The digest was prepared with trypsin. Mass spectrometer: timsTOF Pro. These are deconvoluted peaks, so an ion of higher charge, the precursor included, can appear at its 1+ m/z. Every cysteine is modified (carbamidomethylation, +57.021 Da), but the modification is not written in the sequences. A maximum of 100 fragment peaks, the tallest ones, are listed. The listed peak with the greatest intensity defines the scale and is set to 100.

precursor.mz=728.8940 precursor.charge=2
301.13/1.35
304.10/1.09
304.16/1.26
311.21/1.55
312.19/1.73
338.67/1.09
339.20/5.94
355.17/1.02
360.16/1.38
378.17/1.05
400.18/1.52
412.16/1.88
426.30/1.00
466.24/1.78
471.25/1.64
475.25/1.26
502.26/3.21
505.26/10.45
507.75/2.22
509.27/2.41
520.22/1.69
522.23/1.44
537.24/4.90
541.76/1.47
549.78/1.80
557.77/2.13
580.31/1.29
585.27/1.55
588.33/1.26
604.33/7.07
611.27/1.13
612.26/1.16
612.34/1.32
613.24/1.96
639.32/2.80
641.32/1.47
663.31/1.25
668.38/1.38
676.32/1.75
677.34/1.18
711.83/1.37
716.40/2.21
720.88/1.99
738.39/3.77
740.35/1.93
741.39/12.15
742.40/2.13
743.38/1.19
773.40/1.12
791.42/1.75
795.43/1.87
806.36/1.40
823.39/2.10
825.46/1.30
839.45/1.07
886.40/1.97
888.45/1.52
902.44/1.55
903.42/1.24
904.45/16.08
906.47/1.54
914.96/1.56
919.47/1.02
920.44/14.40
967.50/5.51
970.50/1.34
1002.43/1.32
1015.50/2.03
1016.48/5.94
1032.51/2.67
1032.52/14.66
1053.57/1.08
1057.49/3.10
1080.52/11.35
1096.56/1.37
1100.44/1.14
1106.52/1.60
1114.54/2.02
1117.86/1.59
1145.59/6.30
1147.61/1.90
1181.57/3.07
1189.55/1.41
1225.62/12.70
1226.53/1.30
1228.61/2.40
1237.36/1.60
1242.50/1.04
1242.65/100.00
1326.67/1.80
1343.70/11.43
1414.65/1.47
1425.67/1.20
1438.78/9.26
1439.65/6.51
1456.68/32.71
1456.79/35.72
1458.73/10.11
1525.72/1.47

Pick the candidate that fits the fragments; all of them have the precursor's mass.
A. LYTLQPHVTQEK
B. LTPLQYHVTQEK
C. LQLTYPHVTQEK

Best fit: B

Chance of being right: 99%
Identified fragments: 505.26 = y4; 604.33 = y5; 741.39 = y6; 904.45 = y7; 1032.51 = y8; 1145.59 = y9; 1242.65 = y10; 1343.70 = y11; 312.19 = b3; 716.40 = b6; 1053.57 = b9; 1015.50 = y8-NH3; 507.75 = y8-H2O++; 1225.62 = y10-NH3; 1326.67 = y11-NH3; 1456.79 = precursor; 301.13 = internal YH; 339.20 = internal PLQ; 466.24 = internal HVTQ; 502.26 = internal PLQY; 639.32 = internal PLQYH; 738.39 = internal PLQYHV